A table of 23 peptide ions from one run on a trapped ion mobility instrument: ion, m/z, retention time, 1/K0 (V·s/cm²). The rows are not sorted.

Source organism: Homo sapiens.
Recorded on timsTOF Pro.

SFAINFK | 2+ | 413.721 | 51.1 min | 0.767
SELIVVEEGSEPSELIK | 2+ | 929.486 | 70.9 min | 1.187
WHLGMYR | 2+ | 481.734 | 40.3 min | 0.840
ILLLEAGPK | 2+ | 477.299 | 55.0 min | 0.831
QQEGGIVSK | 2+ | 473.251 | 14.0 min | 0.822
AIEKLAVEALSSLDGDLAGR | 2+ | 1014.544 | 88.8 min | 1.227
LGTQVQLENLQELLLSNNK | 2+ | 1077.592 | 90.3 min | 1.229
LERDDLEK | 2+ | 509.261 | 17.8 min | 0.860
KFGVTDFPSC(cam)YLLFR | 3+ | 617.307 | 83.8 min | 0.827
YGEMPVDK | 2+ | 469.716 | 28.8 min | 0.811
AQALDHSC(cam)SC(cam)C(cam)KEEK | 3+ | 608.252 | 10.7 min | 0.859
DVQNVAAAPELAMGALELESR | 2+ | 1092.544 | 92.5 min | 1.247
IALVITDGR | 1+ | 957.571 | 49.9 min | 1.235
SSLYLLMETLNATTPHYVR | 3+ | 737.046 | 90.2 min | 0.998
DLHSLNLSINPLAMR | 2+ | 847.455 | 80.0 min | 1.097
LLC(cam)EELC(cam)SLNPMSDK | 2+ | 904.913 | 72.5 min | 1.119
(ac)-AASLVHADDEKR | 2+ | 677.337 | 25.2 min | 0.963
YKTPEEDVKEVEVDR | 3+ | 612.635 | 37.5 min | 0.856
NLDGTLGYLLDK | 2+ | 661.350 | 75.7 min | 0.956
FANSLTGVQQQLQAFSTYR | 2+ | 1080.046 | 81.7 min | 1.222
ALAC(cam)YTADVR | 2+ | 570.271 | 37.4 min | 0.899
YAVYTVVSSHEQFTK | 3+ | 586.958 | 49.2 min | 0.877
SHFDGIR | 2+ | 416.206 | 17.5 min | 0.775